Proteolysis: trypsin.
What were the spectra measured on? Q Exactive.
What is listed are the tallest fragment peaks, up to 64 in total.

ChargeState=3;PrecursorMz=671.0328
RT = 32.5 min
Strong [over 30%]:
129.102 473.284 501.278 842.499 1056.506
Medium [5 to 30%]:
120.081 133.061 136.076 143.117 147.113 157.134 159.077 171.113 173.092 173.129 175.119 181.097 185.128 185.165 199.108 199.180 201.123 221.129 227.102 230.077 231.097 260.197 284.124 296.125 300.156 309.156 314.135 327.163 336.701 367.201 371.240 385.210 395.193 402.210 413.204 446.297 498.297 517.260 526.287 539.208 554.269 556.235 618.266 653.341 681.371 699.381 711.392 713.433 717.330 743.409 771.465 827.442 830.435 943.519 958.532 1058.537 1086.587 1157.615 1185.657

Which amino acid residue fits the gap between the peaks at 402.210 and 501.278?
The gap amounts to 99.068; the matching residue is valine (V) at residue mass 99.068.

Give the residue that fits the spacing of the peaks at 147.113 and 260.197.
Gap 113.084: leucine or isoleucine (L/I), residue mass 113.084.

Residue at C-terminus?
K, lysine.

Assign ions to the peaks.
y1 +K = 147.113, y2 +L = 260.197, y4 +SV = 446.297, y6(2+) +PE = 336.701, y7 +V = 771.465, y8 +A = 842.499, b4 = 402.210, b5 +V = 501.278, b7 +PT = 699.381, b8 +Q = 827.442, b10 +ND = 1056.506, y1-H2O = 129.102, b7-H2O = 681.371, a5 = 473.284, internal PES-H2O = 296.125, internal DIA = 300.156, internal PES = 314.135, internal SVPT = 385.210, internal VPES = 413.204, internal PESVL = 526.287, internal PTQND = 556.235

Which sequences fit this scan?
  ARSSVPTQNDIAVPESVLK, very strong, 99%

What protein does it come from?
60S ribosomal protein (AA0117_g6745, A0A177D905, Alternaria alternata), residues 2 to 20.